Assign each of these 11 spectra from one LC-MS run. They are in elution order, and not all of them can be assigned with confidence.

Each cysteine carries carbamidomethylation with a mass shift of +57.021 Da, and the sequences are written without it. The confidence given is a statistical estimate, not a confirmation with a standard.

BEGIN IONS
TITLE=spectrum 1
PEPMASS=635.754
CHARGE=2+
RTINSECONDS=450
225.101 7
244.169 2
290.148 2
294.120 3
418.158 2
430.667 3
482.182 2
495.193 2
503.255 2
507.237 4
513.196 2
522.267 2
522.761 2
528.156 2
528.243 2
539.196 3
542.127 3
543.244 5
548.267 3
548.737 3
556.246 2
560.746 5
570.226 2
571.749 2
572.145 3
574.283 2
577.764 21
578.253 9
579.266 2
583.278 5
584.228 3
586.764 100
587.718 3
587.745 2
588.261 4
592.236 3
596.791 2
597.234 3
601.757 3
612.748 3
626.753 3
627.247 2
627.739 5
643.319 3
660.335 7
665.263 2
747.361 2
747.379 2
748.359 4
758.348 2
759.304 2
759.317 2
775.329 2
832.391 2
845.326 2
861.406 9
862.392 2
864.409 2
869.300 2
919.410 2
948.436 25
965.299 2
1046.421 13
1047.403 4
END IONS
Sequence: SHSNSSTLS[Phospho]DR
Probability: 85%
Other contenders: SHSNSS[Phospho]TLSDR (prob. 5%)
Calculated mass: 1269.4987 Da | Matched intensity: 56% | Cleavages seen: 6 of 10 | Organism: Homo sapiens
Peak labels, taking the likeliest candidate: 586.764 -> precursor-H3PO4^2+ | 948.436 -> y9-H3PO4 | 1046.421 -> y9 | 861.406 -> y8-H3PO4 | 225.101 -> b2 | 660.335 -> y6-H3PO4 | 543.244 -> y10-H3PO4^2+ | 626.753 -> precursor-H2O^2+ | 294.120 -> b3-H2O | 592.236 -> y10^2+ | 747.361 -> y7-H3PO4 | 627.247 -> precursor-NH3^2+ | 513.196 -> b5 | 570.226 -> y4 | 290.148 -> y2 | 495.193 -> b5-H2O | 845.326 -> y7 | 482.182 -> b9-H2O^2+

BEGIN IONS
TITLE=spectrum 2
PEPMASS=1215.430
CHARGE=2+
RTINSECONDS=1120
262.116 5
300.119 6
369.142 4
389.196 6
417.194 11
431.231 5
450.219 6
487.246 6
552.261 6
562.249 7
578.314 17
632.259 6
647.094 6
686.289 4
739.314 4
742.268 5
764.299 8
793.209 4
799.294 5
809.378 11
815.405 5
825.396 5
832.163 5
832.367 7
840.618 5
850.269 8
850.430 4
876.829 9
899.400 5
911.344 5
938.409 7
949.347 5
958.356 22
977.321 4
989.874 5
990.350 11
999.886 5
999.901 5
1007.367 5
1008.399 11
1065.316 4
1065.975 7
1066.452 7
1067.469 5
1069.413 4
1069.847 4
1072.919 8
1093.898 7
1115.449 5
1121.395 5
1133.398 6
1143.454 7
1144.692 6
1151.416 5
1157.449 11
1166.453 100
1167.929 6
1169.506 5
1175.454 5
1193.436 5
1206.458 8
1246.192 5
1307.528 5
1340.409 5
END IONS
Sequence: TSEVYS[Phospho]DDEEEEEDDKSSEK
Probability: 90%
Other contenders: n/a
Calculated mass: 2428.8803 Da | Matched intensity: 47% | Cleavages seen: 6 of 19 | Organism: Homo sapiens
Peak labels: 1166.453 -> precursor-H3PO4^2+ | 958.356 -> y16-H3PO4^2+ | 578.314 -> y5 | 417.194 -> b4 | 1008.399 -> b9-H3PO4 | 876.829 -> y15-H3PO4^2+ | 1206.458 -> precursor-H2O^2+ | 764.299 -> b7-H3PO4 | 562.249 -> b5-H2O | 1066.452 -> y9 | 450.219 -> y4 | 300.119 -> b3-H2O | 1133.398 -> b19-H2O^2+ | 1121.395 -> y18^2+ | 1007.367 -> y16^2+ | 1307.528 -> y11-NH3 | 977.321 -> b8

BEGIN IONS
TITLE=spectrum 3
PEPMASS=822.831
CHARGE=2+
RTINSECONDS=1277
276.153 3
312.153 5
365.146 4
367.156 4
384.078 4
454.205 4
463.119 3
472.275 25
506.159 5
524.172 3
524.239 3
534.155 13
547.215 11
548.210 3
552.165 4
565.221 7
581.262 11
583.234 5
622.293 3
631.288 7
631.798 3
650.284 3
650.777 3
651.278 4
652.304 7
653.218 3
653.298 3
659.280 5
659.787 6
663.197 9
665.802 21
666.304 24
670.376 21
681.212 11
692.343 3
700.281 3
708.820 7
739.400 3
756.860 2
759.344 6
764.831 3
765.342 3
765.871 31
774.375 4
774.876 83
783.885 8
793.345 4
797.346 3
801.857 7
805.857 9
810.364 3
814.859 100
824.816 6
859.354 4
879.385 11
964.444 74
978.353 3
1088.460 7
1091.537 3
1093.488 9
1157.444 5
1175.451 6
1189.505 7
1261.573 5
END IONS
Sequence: ESS[Phospho]PAEPSQAGAYDR
Probability: 95%
Other contenders: n/a
Calculated mass: 1643.6465 Da | Matched intensity: 33% | Cleavages seen: 6 of 14 | Organism: Homo sapiens
Peak labels: 964.444 -> y9 | 666.304 -> y13-H3PO4^2+ M+1 | 665.802 -> y13-H3PO4^2+ | 534.155 -> b5-H2O | 681.212 -> b6 | 581.262 -> y5 | 663.197 -> b6-H2O | 1093.488 -> y10 | 631.288 -> y12^2+ | 652.304 -> y6 | 583.234 -> b6-H3PO4 | 1261.573 -> y12 | 552.165 -> b5 | 384.078 -> b3 | 653.218 -> a6 | 463.119 -> b4-H2O | 524.239 -> y4 | 622.293 -> y12-H2O^2+ | 524.172 -> a5

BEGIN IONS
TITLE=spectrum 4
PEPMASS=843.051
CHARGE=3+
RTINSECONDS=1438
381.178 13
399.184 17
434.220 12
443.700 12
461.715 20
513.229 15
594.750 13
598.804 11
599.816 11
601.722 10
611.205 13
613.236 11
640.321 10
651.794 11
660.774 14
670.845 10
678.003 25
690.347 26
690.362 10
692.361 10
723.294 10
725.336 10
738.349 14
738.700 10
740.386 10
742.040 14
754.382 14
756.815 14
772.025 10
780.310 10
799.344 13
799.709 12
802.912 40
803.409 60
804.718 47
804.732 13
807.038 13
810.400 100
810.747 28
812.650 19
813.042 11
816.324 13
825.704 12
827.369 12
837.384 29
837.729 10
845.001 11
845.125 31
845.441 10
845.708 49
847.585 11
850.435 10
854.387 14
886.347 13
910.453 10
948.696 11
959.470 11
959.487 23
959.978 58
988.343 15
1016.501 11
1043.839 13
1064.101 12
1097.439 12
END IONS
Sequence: DTLS[Phospho]NPQSPQPSPYNSPKPQHK
Probability: 70%
Other contenders: DT[Phospho]LSNPQSPQPSPYNSPKPQHK (prob. 20%)
Organism: Homo sapiens
Peak labels, taking the likeliest candidate: 810.400 -> precursor-H3PO4^3+ | 803.409 -> y14^2+ M+1 | 804.718 -> y21^3+ | 802.912 -> y14^2+ | 837.384 -> precursor-NH3^3+ | 399.184 -> b4-H3PO4 | 513.229 -> b5-H3PO4 | 754.382 -> y13^2+ | 611.205 -> b5 | 910.453 -> y16^2+ | 690.362 -> y12^2+

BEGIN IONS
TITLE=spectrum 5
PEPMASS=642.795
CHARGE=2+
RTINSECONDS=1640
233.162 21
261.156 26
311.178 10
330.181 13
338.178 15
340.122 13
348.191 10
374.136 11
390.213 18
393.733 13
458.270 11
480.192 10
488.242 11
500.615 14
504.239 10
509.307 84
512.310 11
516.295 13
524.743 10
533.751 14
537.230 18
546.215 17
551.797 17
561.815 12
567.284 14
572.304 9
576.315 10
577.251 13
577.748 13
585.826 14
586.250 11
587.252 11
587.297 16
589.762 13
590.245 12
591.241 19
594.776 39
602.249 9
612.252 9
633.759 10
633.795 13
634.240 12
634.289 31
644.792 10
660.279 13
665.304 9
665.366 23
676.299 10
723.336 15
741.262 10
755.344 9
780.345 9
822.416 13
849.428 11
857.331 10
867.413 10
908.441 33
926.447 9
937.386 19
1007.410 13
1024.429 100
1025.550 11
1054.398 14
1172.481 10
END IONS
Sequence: LFSSSSS[Phospho]PPPAK
Probability: 95%
Other contenders: n/a
Calculated mass: 1283.5799 Da | Matched intensity: 40% | Cleavages seen: 5 of 11 | Organism: Homo sapiens
Peak labels: 1024.429 -> y10 | 509.307 -> y5 | 634.289 -> precursor-NH3^2+ | 261.156 -> b2 | 665.366 -> y7-H3PO4 | 233.162 -> a2 | 937.386 -> y9 | 1007.410 -> y10-NH3 | 633.795 -> precursor-H2O^2+ | 577.748 -> y11-NH3^2+ | 330.181 -> b3-H2O | 577.251 -> y11-H2O^2+ | 586.250 -> y11^2+ | 676.299 -> y6 | 504.239 -> b5-H2O | 348.191 -> b3 | 926.447 -> y10-H3PO4

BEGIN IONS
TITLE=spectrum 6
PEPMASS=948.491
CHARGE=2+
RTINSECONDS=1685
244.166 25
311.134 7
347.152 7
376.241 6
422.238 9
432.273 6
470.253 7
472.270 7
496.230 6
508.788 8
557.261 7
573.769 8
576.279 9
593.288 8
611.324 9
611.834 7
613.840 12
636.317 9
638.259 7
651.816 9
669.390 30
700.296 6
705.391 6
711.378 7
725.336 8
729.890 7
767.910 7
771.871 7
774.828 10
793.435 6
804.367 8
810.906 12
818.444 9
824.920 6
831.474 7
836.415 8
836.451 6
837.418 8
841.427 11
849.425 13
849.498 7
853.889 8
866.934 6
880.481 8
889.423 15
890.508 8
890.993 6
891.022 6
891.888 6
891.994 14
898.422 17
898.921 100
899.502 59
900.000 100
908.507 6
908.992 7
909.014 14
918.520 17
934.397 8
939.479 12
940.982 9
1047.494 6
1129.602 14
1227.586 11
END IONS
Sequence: GRPPAEKLS[Phospho]PNPPNLTK
Probability: 90%
Other contenders: n/a
Calculated mass: 1894.9666 Da | Matched intensity: 38% | Cleavages seen: 4 of 16 | Organism: Homo sapiens
Peak labels: 900.000 -> precursor-H3PO4^2+ M+1 | 899.502 -> precursor-H3PO4^2+ | 669.390 -> y6 | 918.520 -> b9-H3PO4 | 1129.602 -> b11-H3PO4 | 613.840 -> b12-H3PO4^2+ | 939.479 -> precursor-H2O^2+ | 1227.586 -> b11 | 422.238 -> int(PPNL) | 636.317 -> y11-NH3^2+ | 880.481 -> y8 | 831.474 -> b8-H2O | 849.498 -> b8 | 1047.494 -> y9 | 866.934 -> b16-NH3^2+ | 824.920 -> b15^2+

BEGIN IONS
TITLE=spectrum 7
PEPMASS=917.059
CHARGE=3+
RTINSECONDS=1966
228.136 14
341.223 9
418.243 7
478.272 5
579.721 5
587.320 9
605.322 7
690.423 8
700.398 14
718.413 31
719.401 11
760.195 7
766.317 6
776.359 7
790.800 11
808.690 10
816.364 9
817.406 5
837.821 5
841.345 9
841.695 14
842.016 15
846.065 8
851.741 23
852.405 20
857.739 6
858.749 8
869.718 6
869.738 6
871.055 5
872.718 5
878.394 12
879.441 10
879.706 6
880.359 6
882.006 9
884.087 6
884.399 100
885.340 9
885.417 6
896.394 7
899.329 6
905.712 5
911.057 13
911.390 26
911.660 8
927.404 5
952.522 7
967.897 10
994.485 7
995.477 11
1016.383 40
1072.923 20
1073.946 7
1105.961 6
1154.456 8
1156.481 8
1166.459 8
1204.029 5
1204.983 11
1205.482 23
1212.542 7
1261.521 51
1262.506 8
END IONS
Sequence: VQLTYLPHGCPKTS[Phospho]S[Phospho]EEEDSRR
Probability: 25%
Other contenders: VQLTYLPHGCPKTSS[Phospho]EEEDS[Phospho]RR (prob. 15%); VQLTYLPHGCPKTS[Phospho]SEEEDS[Phospho]RR (prob. 15%); VQLTYLPHGCPKT[Phospho]SS[Phospho]EEEDSRR (prob. 10%)
Peak labels, taking the likeliest candidate: 884.399 -> precursor-H3PO4^3+ | 1261.521 -> y20^2+ | 1016.383 -> y16^2+ | 718.413 -> b6 | 911.390 -> precursor-NH3^3+ | 1205.482 -> y19^2+ M+1 | 1072.923 -> y17^2+ | 228.136 -> b2 | 700.398 -> b6-H2O | 911.057 -> precursor-H2O^3+ | 790.800 -> y12^2+ | 1204.983 -> y19^2+ | 841.345 -> y20^3+ | 587.320 -> b5-H2O | 1154.456 -> y18^2+ | 1166.459 -> b19^2+ | 952.522 -> b8 | 605.322 -> b5 | 1212.542 -> y20-H3PO4^2+ | 899.329 -> y14^2+

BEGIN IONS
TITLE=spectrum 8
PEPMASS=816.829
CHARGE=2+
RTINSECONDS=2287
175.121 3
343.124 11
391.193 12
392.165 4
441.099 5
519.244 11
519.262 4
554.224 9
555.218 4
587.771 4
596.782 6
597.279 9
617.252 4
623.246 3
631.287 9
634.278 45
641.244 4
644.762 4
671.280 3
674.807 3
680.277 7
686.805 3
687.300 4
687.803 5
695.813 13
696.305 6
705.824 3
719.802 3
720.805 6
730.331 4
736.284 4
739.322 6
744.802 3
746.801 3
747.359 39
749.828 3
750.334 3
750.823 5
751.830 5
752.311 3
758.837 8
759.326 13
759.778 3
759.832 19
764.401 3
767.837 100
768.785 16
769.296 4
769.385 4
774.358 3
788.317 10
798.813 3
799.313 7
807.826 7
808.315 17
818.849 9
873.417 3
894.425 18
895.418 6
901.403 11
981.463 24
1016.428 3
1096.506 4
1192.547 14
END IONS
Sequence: GSES[Phospho]PNSFLDQESR
Probability: 99%
Other contenders: n/a
Calculated mass: 1631.6465 Da | Matched intensity: 68% | Cleavages seen: 11 of 13
Peak labels: 767.837 -> precursor-H3PO4^2+ | 634.278 -> y5 | 747.359 -> y6 | 981.463 -> y8 | 894.425 -> y7 | 808.315 -> precursor-NH3^2+ | 1192.547 -> y10 | 695.813 -> y12-H3PO4^2+ | 391.193 -> y3 | 343.124 -> b4-H3PO4 | 519.244 -> y4 | 901.403 -> b9-H3PO4 | 788.317 -> y13^2+ | 631.287 -> y11-H3PO4^2+ | 554.224 -> b6-H3PO4 | 680.277 -> y11^2+ | 807.826 -> precursor-H2O^2+ | 739.322 -> y13-H3PO4^2+ | 596.782 -> y10^2+ | 441.099 -> b4 | 617.252 -> y5-NH3 | 587.771 -> y10-H2O^2+ | 730.331 -> y6-NH3 | 641.244 -> b7-H3PO4 | 736.284 -> y12-NH3^2+ | 671.280 -> y11-H2O^2+ | 744.802 -> y12^2+ | 1016.428 -> b10-H3PO4 | 175.121 -> y1

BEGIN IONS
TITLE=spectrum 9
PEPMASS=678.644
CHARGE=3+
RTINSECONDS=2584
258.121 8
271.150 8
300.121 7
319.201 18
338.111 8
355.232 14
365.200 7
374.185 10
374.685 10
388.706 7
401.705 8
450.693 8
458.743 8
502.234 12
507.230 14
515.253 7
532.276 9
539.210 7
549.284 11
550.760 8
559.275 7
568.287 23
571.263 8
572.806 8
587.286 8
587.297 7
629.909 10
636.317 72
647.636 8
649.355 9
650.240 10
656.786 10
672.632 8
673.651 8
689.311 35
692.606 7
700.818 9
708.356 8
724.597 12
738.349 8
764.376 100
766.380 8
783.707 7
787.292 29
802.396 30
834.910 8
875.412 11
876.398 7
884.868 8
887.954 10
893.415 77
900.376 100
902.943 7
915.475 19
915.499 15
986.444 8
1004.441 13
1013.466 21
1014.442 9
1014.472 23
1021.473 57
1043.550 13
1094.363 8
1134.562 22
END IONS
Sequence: NRYS[Phospho]WLLQEQSETATK
Probability: 99%
Other contenders: n/a
Calculated mass: 2032.9255 Da | Matched intensity: 71% | Cleavages seen: 9 of 15 | Organism: Homo sapiens
Peak labels: 764.376 -> y7 | 900.376 -> b6 | 893.415 -> y8 | 636.317 -> y6 | 1021.473 -> y9 | 689.311 -> b5-H3PO4 | 802.396 -> b6-H3PO4 | 787.292 -> b5 | 1014.472 -> b7 M+1 | 1134.562 -> y10 | 1013.466 -> b7 | 915.475 -> b7-H3PO4 | 319.201 -> y3 | 355.232 -> int(LLQ) | 507.230 -> b7^2+ | 1004.441 -> y9-NH3 | 1043.550 -> b8-H3PO4 | 502.234 -> y9-H2O^2+ | 549.284 -> y5 | 875.412 -> y8-H2O | 374.185 -> y7-NH3^2+ | 401.705 -> b6-H3PO4^2+ | 450.693 -> b6^2+ | 708.356 -> y12-H2O^2+ | 571.263 -> b8^2+ | 271.150 -> b2 | 672.632 -> precursor-H2O^3+ | 876.398 -> y8-NH3 | 559.275 -> y10-NH3^2+

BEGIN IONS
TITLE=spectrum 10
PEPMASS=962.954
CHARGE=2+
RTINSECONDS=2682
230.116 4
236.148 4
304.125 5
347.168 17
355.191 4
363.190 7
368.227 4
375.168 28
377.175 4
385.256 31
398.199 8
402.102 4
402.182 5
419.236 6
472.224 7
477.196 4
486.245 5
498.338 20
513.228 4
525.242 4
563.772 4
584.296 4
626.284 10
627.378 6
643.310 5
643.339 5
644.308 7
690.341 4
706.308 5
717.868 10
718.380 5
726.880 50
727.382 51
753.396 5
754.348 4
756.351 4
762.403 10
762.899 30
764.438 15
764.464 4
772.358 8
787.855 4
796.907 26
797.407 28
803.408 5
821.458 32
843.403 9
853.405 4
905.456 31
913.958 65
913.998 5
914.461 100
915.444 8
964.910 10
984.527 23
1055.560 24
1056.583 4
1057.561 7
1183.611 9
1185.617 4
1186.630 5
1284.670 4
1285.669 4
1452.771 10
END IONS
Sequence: SFS[Phospho]APATQAYGHEIPLR
Probability: 85%
Other contenders: S[Phospho]FSAPATQAYGHEIPLR (prob. 15%)
Calculated mass: 1923.8880 Da | Matched intensity: 72% | Cleavages seen: 11 of 16 | Organism: Homo sapiens
Peak labels, taking the likeliest candidate: 914.461 -> precursor-H3PO4^2+ M+1 | 913.958 -> precursor-H3PO4^2+ | 727.382 -> y13^2+ M+1 | 726.880 -> y13^2+ | 821.458 -> y7 | 385.256 -> y3 | 797.407 -> y15-H3PO4^2+ M+1 | 375.168 -> b4-H3PO4 | 796.907 -> y15-H3PO4^2+ | 1055.560 -> y9 | 984.527 -> y8 | 498.338 -> y4 | 764.438 -> y6 | 762.403 -> y14^2+ | 1452.771 -> y13 | 717.868 -> y13-H2O^2+ | 1183.611 -> y10 | 843.403 -> b9-H3PO4 | 772.358 -> b8-H3PO4 | 398.199 -> int(PATQ) | 472.224 -> b5-H3PO4 | 644.308 -> b7-H3PO4 | 627.378 -> y5 | 304.125 -> b3-H3PO4 | 753.396 -> y14-H2O^2+ | 718.380 -> y13-NH3^2+ | 368.227 -> y3-NH3 | 402.102 -> b3 | 1285.669 -> y11 M+1 | 1284.670 -> y11

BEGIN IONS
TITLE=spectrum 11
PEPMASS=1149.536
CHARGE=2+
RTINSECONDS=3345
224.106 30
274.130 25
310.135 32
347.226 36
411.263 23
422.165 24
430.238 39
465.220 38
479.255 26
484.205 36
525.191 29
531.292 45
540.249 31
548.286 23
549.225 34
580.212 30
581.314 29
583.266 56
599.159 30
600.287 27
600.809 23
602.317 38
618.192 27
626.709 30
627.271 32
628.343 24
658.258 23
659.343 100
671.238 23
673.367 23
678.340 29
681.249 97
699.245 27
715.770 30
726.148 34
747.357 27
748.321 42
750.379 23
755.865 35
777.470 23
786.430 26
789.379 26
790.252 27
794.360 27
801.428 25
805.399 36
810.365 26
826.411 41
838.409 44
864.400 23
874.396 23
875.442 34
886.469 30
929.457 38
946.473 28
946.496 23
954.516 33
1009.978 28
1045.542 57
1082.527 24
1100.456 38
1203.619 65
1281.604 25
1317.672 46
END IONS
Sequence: TDTS[Phospho]PVLETAGTVAAMAATPSAR
Probability: 60%
Other contenders: T[Phospho]DTSPVLETAGTVAAMAATPSAR (prob. 20%); TDT[Phospho]SPVLETAGTVAAMAATPSAR (prob. 10%)
Organism: Homo sapiens
Peak labels, taking the likeliest candidate: 681.249 -> b6 | 1203.619 -> y13 | 1045.542 -> y11 | 583.266 -> b6-H3PO4 | 531.292 -> y5 | 430.238 -> y4 | 929.457 -> y10-NH3 | 602.317 -> y6 | 484.205 -> b5-H3PO4 | 875.442 -> y9 | 946.473 -> y10 | 673.367 -> y7

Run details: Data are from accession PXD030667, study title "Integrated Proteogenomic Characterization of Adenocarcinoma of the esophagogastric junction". The biological source of the sample is Homo sapiens. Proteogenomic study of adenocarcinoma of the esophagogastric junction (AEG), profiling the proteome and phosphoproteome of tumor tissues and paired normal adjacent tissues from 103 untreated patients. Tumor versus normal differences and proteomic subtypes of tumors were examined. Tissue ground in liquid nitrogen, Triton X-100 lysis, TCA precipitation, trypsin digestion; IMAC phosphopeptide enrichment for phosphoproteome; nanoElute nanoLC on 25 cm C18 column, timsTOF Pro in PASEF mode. The digestion used trypsin.